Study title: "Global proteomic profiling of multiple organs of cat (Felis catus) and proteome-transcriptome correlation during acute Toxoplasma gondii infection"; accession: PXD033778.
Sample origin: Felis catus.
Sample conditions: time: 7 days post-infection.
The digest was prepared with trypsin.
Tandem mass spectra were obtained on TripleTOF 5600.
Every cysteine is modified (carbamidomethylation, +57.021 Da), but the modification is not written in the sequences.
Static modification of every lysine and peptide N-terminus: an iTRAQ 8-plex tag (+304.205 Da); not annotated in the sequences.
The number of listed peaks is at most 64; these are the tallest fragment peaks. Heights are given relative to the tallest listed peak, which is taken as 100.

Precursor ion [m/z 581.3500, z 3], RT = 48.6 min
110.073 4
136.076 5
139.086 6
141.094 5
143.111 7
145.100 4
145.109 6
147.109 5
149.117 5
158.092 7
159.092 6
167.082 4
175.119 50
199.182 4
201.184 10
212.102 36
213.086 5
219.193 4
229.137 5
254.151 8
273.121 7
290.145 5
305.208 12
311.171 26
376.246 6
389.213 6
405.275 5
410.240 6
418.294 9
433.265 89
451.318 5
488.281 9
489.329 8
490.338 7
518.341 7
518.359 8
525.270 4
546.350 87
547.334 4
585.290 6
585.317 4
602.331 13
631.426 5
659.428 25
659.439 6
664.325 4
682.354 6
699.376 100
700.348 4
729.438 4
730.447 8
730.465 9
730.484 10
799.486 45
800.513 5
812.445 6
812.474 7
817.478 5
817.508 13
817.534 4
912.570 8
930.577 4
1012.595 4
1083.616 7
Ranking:
  QLIASLIPNVVDR (0.99)
PTMs: only the fixed ones; Precursor mass error: -7.1 ppm; Backbone bonds with an ion: 12 of 12; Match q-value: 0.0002; Protein's organism: Felis catus; Precursor neutral mass: 1741.028 Da
Matched peaks:
- 175.119: y1
- 290.145: y2
- 389.213: y3
- 488.281: y4
- 602.331: y5
- 699.376: y6
- 812.474: y7
- 1012.595: y9
- 1083.616: y10
- 433.265: b1
- 546.350: b2
- 659.439: b3
- 730.484: b4
- 817.508: b5
- 930.577: b6
- 158.092: y1-NH3
- 273.121: y2-NH3
- 585.290: y5-NH3
- 682.354: y6-NH3
- 799.486: b5-H2O
- 912.570: b6-H2O
- 405.275: a1
- 518.359: a2
- 212.102: int PN
- 311.171: int PNV
- 410.240: int PNVV
- 525.270: int PNVVD